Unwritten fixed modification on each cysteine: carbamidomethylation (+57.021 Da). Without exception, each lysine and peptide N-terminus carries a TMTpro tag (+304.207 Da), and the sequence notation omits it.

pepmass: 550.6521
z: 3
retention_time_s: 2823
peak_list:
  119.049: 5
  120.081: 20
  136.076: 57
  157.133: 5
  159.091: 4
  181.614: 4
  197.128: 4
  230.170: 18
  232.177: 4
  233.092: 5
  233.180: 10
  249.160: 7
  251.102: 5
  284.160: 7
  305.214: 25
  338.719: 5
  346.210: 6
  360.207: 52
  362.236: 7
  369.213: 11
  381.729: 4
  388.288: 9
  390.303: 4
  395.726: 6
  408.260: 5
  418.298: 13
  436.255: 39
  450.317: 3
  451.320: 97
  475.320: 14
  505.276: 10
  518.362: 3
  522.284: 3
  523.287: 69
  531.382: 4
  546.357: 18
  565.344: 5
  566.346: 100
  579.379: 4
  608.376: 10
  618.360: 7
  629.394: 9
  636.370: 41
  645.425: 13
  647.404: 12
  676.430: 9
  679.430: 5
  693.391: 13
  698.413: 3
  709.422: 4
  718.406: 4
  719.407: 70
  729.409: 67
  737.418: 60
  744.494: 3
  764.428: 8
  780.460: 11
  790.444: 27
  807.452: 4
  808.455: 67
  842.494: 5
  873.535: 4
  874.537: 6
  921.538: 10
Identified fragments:
136.076,Y immonium
305.214,cleaved tag
408.260,a1
436.255,b1
451.320,y1
505.276,b2-H2O
523.287,b2
566.346,y2
608.376,a3
618.360,b3-H2O
636.370,b3
709.422,a4
719.407,b4-H2O
729.409,y3
737.418,b4
780.460,a5
790.444,b5-H2O
808.455,b5
842.494,y4
921.538,b6
Top hit: MSLTAIYDK
How sure: high
Not ruled out: -
Mods: only the fixed ones; Formula: C62[13C]14H126N12[15N]4O21S; Error: -0.6 ppm; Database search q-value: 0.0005; From protein: Very large A-kinase anchor protein (CRYBG3, Q68DQ2); Location: 1965-1973; Neutral mass: 1648.934 Da

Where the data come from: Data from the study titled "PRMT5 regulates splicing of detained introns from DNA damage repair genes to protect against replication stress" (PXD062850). Source species: Homo sapiens. Experimental condition: material: Merkel cell carcinoma cells. Digestion: trypsin. Spectra were acquired by HCD fragmentation; the instrument was Orbitrap Eclipse.